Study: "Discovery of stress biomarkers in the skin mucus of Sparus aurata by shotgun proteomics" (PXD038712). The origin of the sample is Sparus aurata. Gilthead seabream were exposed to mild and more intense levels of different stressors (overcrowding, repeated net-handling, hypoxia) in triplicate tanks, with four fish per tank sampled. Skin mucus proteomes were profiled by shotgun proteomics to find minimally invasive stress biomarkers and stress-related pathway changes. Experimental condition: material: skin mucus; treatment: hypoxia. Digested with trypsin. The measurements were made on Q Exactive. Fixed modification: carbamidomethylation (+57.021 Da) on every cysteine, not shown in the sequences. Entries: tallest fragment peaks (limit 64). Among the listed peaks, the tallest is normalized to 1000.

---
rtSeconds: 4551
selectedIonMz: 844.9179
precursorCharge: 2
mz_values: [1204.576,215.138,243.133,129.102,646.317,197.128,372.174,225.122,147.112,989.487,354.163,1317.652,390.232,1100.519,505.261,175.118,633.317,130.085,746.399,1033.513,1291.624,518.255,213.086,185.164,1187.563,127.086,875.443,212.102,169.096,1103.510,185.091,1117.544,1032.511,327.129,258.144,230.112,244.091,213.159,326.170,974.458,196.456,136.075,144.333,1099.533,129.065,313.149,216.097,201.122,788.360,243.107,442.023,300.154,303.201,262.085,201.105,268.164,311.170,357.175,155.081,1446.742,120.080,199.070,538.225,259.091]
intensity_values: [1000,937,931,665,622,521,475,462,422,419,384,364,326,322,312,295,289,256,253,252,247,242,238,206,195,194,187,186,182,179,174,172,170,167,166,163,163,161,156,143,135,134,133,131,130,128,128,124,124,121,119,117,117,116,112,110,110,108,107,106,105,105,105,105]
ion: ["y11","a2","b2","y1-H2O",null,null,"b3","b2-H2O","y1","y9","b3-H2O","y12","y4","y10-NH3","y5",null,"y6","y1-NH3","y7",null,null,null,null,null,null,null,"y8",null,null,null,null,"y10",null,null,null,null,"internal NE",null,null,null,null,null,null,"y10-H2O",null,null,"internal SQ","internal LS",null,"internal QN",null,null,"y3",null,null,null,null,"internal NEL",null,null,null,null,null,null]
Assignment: ELELSQNELQDSGVK
P(correct): 99%
Mods: none | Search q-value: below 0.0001